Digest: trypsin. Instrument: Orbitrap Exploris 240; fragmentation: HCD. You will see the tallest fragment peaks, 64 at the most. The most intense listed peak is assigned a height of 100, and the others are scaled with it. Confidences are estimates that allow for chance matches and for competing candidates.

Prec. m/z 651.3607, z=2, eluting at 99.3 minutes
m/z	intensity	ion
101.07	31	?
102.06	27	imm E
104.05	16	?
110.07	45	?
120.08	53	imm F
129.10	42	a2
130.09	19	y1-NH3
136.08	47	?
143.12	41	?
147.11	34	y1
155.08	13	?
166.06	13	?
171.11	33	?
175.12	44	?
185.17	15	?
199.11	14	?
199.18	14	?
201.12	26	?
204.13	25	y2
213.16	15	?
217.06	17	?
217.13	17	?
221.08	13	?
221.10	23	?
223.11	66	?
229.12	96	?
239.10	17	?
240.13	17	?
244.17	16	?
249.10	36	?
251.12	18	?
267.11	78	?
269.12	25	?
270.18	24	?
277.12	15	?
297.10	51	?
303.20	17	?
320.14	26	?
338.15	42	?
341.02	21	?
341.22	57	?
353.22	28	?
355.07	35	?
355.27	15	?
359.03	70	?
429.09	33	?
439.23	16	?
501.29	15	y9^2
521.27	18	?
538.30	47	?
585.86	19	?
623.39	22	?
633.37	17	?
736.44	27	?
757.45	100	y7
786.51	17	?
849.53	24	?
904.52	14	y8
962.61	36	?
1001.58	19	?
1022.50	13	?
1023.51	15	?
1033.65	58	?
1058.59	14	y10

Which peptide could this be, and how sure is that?
  VGSGPFPTELLGK, almost certain, 99%

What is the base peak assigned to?
It is y7 at m/z 757.45: the last 7 residues (PTELLGK), charge 1+.